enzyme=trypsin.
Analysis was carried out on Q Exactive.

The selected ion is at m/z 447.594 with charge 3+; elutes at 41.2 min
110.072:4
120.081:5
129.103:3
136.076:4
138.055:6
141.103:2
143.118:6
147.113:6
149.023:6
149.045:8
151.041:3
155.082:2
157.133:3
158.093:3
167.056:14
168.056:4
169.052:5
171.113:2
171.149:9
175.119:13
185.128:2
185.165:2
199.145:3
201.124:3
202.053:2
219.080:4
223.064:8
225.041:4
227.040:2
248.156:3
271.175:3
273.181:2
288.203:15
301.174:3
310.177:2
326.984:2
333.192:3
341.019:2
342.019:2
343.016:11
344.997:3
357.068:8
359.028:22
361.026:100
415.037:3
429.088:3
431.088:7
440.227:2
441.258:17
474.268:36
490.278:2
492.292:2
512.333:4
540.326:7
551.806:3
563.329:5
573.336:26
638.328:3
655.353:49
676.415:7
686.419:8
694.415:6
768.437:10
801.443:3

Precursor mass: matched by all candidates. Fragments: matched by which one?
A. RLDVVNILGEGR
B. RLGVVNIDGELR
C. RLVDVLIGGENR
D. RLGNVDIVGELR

D: RLGNVDIVGELR. Counting the matched b and y ions gives 1 for A, 3 for B, 1 for C and 10 for D.

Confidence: 99%
Fragment ions: y1 (175.119), y2 (288.203), y4 (474.268), y5 (573.336), y6 (686.419), y7 (801.443), b4 (441.258), b5 (540.326), b6 (655.353), b7 (768.437), y1-NH3 (158.093), y2-NH3 (271.175), b6-NH3 (638.328), a5 (512.333)